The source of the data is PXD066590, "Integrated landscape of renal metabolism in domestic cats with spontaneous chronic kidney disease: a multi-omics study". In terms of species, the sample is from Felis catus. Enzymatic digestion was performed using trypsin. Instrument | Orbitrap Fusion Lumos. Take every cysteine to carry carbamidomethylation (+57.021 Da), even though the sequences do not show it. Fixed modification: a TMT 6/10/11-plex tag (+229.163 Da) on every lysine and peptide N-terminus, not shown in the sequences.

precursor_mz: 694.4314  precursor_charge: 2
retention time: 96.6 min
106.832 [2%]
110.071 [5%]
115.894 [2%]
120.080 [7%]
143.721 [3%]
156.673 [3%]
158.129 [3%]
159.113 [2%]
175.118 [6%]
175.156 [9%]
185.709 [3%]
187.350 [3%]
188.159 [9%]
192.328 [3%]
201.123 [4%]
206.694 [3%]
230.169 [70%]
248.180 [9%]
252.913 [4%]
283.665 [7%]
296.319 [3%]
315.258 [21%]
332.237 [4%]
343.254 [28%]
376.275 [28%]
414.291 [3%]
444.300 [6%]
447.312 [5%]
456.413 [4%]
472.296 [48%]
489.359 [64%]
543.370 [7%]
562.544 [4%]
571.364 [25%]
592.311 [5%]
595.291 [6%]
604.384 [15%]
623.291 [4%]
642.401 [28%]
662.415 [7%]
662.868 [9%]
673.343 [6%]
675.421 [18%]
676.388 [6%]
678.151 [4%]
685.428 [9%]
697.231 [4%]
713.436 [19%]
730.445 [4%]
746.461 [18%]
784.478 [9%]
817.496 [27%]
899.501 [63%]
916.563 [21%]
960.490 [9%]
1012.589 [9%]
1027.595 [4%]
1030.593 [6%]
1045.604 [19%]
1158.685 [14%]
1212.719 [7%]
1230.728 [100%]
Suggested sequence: LEVAAADIK (0.99)
Chemical formula: C57[13C]8H112N12[15N]2O18 | Precursor error: -0.4 ppm | Cleavages seen: 8 of 8 | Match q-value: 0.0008 | Neutral mass: 1386.848 Da
Peaks accounted for: 230.17 whole tag, 315.26 a1, 343.25 b1, 376.28 y1, 444.30 a2, 472.30 b2, 489.36 y2, 543.37 a3, 571.36 b3, 604.38 y3, 642.40 b4, 675.42 y4, 685.43 prec-H2O^2, 713.44 b5, 746.46 y5, 784.48 b6, 817.50 y6, 899.50 b7, 916.56 y7, 1012.59 b8, 1027.60 y8-H2O, 1045.60 y8